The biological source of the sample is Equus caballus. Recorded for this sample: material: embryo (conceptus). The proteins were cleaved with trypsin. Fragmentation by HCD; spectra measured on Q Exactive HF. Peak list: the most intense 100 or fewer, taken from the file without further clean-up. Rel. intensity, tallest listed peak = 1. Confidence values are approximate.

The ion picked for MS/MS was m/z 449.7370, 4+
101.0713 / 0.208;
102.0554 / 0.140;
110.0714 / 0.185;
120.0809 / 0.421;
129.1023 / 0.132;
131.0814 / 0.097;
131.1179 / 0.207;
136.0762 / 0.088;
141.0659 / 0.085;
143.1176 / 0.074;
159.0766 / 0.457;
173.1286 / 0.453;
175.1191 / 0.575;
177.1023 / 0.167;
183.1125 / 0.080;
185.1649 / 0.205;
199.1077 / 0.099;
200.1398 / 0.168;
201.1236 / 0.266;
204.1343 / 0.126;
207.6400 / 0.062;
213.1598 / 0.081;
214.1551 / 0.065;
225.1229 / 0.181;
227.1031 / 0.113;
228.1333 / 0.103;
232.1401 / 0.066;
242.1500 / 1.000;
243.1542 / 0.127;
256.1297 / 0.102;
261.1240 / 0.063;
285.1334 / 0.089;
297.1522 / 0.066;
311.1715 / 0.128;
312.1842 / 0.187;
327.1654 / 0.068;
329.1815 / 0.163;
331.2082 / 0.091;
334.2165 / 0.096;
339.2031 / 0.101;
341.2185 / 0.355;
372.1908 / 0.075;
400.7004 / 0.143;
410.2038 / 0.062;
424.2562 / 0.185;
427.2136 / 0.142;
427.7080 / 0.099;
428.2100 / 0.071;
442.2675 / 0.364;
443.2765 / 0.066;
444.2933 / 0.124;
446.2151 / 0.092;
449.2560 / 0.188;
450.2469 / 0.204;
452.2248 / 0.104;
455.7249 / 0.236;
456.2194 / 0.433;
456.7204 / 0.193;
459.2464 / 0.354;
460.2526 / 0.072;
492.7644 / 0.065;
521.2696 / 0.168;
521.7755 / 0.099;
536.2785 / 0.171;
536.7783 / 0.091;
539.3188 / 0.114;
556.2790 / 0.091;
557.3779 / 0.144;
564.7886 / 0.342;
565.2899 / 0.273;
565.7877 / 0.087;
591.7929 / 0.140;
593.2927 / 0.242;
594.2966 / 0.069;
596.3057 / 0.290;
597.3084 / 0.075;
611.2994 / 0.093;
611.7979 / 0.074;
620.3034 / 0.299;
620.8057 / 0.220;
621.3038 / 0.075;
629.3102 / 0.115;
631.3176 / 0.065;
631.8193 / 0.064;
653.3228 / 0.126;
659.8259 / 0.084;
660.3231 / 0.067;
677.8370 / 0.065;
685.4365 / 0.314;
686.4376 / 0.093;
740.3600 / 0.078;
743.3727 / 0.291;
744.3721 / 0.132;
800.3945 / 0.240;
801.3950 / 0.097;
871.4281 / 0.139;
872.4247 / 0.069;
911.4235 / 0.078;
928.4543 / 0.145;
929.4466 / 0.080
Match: IQVTPESLQFH[+57.0215]FHR
Confidence: 0.40
Other candidates: IQVTPE[+57.0215]SLQFHFHR 0.30
Localization is not certain.
Measured neutral mass: 1794.919 Da
Peak assignments, taking the likeliest candidate: 101.0713 is Imm-Q, 102.0554 is Imm-E, 110.0714 is Imm-H, 120.0809 is Imm-F, 173.1286 is internal VT-CO, 175.1191 is y1, 183.1125 is internal VT-H2O, 199.1077 is internal TP, 200.1398 is internal QV-CO, 201.1236 is internal VT, 214.1551 is a2, 225.1229 is b2-NH3, 227.1031 is internal PE, 228.1333 is internal QV, 242.1500 is b2, 243.1542 is b2 iso1, 285.1334 is internal FH, 311.1715 is internal QVT-H2O, 327.1654 is y4++, 329.1815 is internal QVT, 341.2185 is b3, 400.7004 is y5++, 424.2562 is b4-H2O, 442.2675 is b4, 452.2248 is y10+++, 456.2194 is y6-NH3++, 456.7204 is y6-NH3++ iso1, 459.2464 is y3, 460.2526 is y3 iso1, 521.2696 is y7++, 521.7755 is y7++ iso1, 539.3188 is b5, 556.2790 is y8-NH3++, 564.7886 is y8++, 565.2899 is y8++ iso1, 565.7877 is y8++ iso2, 620.3034 is y9-H2O++, 620.8057 is y9-H2O++ iso1, 621.3038 is y9-H2O++ iso2, 629.3102 is y9++, 653.3228 is y4, 677.8370 is y10++, 800.3945 is y5, 801.3950 is y5 iso1, 911.4235 is y6-NH3, 928.4543 is y6